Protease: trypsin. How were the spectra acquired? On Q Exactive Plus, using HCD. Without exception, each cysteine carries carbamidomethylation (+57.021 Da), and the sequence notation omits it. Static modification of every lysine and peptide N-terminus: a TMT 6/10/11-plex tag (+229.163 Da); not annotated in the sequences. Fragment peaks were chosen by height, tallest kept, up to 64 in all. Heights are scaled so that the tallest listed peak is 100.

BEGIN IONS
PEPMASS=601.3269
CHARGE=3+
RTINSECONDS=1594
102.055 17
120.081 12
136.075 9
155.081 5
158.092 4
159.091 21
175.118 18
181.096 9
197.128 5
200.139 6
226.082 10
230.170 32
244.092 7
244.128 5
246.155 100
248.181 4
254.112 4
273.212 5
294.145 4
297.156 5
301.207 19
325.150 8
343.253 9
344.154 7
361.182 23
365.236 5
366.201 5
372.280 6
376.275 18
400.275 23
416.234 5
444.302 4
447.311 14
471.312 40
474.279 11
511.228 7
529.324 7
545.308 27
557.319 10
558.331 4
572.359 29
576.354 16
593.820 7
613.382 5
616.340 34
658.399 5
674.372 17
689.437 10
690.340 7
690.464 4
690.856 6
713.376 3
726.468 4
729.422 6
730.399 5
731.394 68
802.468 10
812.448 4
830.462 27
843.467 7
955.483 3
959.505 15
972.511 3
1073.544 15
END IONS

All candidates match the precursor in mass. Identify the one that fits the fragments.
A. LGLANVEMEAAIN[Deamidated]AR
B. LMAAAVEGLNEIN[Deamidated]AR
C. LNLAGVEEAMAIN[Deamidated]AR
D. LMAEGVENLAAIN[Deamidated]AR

Option D: LMAEGVENLAAIN[Deamidated]AR. b and y ions matched in the spectrum: 8 for A, 5 for B, 6 for C and 15 for D.

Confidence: 0.99
Annotated peaks: 175.118 y1; 246.155 y2; 361.182 y3; 181.096 y3++; 545.308 y5; 616.340 y6; 729.422 y7; 843.467 y8; 972.511 y9; 343.253 b1; 674.372 b4; 731.394 b5; 830.462 b6; 959.505 b7; 1073.544 b8; 158.092 y1-NH3; 344.154 y3-NH3; 955.483 y9-NH3; 713.376 b5-H2O; 812.448 b6-H2O; 802.468 a6; 226.082 int EN-H2O; 244.092 int EN; 102.055 immonium E; 230.170 intact tag